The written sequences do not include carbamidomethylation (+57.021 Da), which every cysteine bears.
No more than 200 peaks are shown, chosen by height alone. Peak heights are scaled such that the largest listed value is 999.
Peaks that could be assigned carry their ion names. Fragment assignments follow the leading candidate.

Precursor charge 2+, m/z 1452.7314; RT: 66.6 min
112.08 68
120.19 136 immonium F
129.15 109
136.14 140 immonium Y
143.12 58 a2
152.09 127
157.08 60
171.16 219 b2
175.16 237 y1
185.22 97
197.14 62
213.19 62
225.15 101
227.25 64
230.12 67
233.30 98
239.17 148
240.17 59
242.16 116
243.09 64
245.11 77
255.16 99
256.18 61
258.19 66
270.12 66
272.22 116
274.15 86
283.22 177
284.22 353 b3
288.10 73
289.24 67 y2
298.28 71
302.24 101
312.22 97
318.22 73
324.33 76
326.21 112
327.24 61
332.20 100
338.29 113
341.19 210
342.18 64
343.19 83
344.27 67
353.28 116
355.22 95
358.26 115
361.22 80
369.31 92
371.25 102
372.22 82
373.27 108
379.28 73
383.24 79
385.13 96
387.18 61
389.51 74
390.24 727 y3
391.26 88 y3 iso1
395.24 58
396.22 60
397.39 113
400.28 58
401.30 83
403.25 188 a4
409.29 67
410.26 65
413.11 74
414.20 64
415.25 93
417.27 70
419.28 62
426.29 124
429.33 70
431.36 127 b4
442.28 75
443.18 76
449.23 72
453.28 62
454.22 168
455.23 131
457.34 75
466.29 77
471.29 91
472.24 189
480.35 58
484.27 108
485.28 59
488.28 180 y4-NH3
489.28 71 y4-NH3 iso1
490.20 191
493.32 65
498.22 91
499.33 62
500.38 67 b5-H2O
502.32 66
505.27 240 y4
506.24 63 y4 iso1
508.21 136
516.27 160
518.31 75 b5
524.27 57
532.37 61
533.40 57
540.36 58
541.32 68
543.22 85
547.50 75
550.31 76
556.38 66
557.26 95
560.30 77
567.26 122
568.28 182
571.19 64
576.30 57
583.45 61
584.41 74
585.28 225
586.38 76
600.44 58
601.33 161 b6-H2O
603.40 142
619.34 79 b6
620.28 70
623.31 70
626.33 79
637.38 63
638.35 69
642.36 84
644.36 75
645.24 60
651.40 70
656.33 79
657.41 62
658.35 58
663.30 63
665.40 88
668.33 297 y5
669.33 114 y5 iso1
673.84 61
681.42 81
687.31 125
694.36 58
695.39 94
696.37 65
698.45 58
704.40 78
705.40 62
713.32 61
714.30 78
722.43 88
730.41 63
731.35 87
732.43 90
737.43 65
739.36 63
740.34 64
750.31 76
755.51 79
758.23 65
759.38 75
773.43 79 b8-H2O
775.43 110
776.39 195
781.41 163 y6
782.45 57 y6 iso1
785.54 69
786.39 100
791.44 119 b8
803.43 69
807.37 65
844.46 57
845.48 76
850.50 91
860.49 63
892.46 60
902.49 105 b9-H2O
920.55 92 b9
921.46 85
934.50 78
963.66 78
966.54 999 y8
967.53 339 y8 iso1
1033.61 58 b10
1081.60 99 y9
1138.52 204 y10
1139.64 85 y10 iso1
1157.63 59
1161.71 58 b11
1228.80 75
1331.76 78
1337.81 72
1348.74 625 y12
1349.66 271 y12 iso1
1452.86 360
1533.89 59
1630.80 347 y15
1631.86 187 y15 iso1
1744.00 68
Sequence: VALFSTGDELQLPGQPLGDGQIYDTNR
Certainty: 0.90
Modifications: none; Elemental formula: C127H198N34O44; Theoretical neutral mass: 2903.4301 Da; Share of listed intensity explained: 35%; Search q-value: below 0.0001; Protein match: Molybdopterin molybdenumtransferase (moeA, P12281); Residues: 180-206; Organism: Escherichia coli; Residues whose order the peaks leave open: V1-A2, G7-D8, P13-Q15, P16-L17, G20-Q21

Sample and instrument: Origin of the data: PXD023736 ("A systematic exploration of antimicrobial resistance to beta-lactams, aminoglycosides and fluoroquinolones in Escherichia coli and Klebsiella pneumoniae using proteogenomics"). The sample was taken from Escherichia coli. Sample conditions: material: cell pellet; medium: Mueller-Hinton II broth; time: overnight culture. The peptides result from digestion with trypsin. Fragmentation by HCD; spectra measured on Orbitrap Fusion Lumos. MS2 resolution: low (0.5 m/z tolerance).